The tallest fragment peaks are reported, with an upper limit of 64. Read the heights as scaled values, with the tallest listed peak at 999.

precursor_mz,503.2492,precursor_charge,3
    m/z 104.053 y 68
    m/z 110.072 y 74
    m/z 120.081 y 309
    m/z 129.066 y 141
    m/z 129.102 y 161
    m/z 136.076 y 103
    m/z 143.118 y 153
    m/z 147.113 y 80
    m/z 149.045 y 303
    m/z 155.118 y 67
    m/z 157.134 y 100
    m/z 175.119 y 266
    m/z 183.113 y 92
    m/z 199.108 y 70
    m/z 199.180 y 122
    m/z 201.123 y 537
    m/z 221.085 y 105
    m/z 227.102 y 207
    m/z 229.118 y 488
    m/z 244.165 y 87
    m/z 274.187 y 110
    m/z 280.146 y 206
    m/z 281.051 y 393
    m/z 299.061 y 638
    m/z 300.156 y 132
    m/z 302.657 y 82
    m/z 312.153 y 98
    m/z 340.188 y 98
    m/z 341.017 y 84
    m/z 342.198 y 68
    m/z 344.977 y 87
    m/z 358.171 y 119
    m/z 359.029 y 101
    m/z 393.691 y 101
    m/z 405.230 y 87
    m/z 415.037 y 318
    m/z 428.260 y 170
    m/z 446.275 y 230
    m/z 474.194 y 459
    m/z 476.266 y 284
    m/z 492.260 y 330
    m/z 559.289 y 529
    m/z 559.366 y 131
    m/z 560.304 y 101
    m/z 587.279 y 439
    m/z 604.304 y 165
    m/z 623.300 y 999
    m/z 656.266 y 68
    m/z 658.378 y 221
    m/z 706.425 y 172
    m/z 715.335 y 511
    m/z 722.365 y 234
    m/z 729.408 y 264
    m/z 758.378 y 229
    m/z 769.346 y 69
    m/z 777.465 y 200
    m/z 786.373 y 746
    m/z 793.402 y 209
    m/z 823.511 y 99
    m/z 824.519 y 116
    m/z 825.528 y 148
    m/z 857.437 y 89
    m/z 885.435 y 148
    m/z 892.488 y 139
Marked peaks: 175.119 [y1 +R] | 274.187 [y2 +V] | 405.230 [y3 +M] | 476.266 [y4 +A] | 623.300 [y5 +M[Oxidation]] | 312.153 [y5++] | 722.365 [y6 +V] | 793.402 [y7 +A] | 474.194 [b4] | 587.279 [b5 +L] | 715.335 [b6 +Q] | 358.171 [b6++] | 786.373 [b7 +A] | 393.691 [b7++] | 885.435 [b8 +V] | 729.408 [y7-CH4SO] | 769.346 [b7-NH3] | 758.378 [a7] | 104.053 [immonium M]
Best hit: SRDDLQAVM[Oxidation]AMVR
Reliability: fair, 80%
Runners-up: SRDDLQAVMAM[Oxidation]VR (speculative, 15%)
Positional isomers that this scan does not fully resolve.
From protein: Nucleotide-binding protein YajQ (yajQ, P0A8E9)
Species: Escherichia coli
Probable co-eluting peptide: LDAFLASIR/2 at m/z 503.29, with 229.118 [b2] | 300.156 [b3] | 446.275 [y4] | 560.304 [b5] | 706.425 [y6] | 777.465 [y7] | 892.488 [y8]

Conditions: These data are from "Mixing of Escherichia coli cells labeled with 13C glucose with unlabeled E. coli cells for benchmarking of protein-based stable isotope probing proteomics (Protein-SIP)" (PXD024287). The sample was obtained from Escherichia coli. Benchmark for protein-based stable isotope probing (Protein-SIP) algorithms. Escherichia coli was grown to near-complete labeling on M9 glucose in which 1% or 10% of the glucose was single-carbon (13C2) or fully labeled (13C1-6) 13C glucose, in triplicate cultures. Labeled cells were then mixed with unlabeled cells at fixed ratios (50% to 99% unlabeled) to test quantification of partial labeling. Experimental condition: strain: K-12; material: cell pellet; medium: M9 minimal medium with glucose. Proteolysis was carried out with trypsin. Mass spectrometer: Q Exactive Plus. Fragmentation method: HCD.